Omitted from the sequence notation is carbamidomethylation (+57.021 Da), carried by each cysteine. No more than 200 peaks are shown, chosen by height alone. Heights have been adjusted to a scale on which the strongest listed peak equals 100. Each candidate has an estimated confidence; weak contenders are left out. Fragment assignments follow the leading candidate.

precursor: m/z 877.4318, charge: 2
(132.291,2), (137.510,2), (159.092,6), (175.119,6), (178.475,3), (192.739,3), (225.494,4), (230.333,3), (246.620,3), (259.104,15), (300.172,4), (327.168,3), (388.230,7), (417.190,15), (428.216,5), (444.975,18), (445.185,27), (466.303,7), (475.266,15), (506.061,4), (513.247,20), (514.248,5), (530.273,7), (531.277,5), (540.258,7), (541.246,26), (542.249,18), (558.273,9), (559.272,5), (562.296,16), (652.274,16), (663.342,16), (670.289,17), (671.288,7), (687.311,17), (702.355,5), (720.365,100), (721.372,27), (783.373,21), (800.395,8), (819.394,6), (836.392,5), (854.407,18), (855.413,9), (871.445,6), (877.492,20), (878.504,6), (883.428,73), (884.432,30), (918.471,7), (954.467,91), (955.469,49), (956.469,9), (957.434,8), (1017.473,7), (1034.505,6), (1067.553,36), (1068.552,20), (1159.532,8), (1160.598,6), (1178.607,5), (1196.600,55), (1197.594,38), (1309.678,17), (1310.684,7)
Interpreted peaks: immonium W (159.092); y(1) (175.119); b(3) (259.104); internal WI (300.172); y(4) (388.230); a(4) (417.190); b(4) (445.185); y(5) (475.266); a(5) (530.273); a(5) M+1 (531.277); b(5)-H2O (540.258); b(5)-NH3 (541.246); b(5)-NH3 M+1 (542.249); b(5) (558.273); b(5) M+1 (559.272); y(6) (562.296); y(7) (663.342); b(6)-NH3 (670.289); b(6)-NH3 M+1 (671.288); b(6) (687.311); y(8)-H2O (702.355); y(8) (720.365); y(8) M+1 (721.372); b(7)-NH3 (783.373); b(7) (800.395); b(8)-NH3 (854.407); b(8)-NH3 M+1 (855.413); b(8) (871.445); y(9) (883.428); y(9) M+1 (884.432); y(10) (954.467); y(10) M+1 (955.469); y(10) M+2 (956.469); b(9)-NH3 (1017.473); b(9) (1034.505); y(11) (1067.553); y(11) M+1 (1068.552); y(12) (1196.600); y(12) M+1 (1197.594); y(13) (1309.678); y(13) M+1 (1310.684)
Best candidate: SGNWIEIAYGTSSGGVR
How sure: 0.99
Modified residues: none
Elemental formula: C76H116N22O26
Matched intensity: 84%
Cleavages seen: 12 of 16
Source protein: SH3KBP1-binding protein 1 (SHKBP1, Q8TBC3)
Species: Homo sapiens
Measured neutral mass: 1752.849 Da

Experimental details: This one is from Homo sapiens. Ions fragmented via HCD.